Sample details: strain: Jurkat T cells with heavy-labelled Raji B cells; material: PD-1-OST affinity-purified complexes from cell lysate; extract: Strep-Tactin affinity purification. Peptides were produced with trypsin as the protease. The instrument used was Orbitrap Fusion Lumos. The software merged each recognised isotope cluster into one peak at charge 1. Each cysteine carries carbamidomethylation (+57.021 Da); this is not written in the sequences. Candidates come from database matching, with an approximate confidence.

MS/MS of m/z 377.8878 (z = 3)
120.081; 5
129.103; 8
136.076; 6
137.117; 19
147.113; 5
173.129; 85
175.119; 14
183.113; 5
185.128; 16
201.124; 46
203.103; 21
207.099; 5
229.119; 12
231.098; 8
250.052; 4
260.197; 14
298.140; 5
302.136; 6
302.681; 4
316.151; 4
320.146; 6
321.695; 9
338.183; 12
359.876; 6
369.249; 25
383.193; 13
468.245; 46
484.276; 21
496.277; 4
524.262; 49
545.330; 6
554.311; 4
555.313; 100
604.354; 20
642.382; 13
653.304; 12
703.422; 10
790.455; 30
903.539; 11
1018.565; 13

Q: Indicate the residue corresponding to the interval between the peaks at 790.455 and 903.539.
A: A difference of 113.084 is observed; it matches leucine or isoleucine (L/I), residue mass 113.084.

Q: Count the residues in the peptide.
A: The peptide is 10 residues long.

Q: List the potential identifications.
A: {"IDLSVK[Label:13C(6)15N(2)]PGER[Label:13C(6)15N(4)]": 0.99}

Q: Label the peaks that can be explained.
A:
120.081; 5 [unassigned]
129.103; 8 [unassigned]
136.076; 6 [unassigned]
137.117; 19 [unassigned]
147.113; 5 [unassigned]
173.129; 85 [unassigned]
175.119; 14 [unassigned]
183.113; 5 [unassigned]
185.128; 16 [y1]
201.124; 46 [a2]
203.103; 21 [unassigned]
207.099; 5 [unassigned]
229.119; 12 [b2]
231.098; 8 [unassigned]
250.052; 4 [unassigned]
260.197; 14 [unassigned]
298.140; 5 [internal DLS-H2O]
302.136; 6 [unassigned]
302.681; 4 [y5(2+)]
316.151; 4 [internal DLS]
320.146; 6 [unassigned]
321.695; 9 [unassigned]
338.183; 12 [unassigned]
359.876; 6 [unassigned]
369.249; 25 [unassigned]
383.193; 13 [unassigned]
468.245; 46 [y4]
484.276; 21 [unassigned]
496.277; 4 [unassigned]
524.262; 49 [unassigned]
545.330; 6 [unassigned]
554.311; 4 [unassigned]
555.313; 100 [unassigned]
604.354; 20 [y5]
642.382; 13 [unassigned]
653.304; 12 [unassigned]
703.422; 10 [y6]
790.455; 30 [y7]
903.539; 11 [y8]
1018.565; 13 [y9]

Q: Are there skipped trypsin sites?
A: Missed sites: 0.

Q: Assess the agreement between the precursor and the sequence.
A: Against the calculated m/z of 377.8878, the error is +0.1 ppm.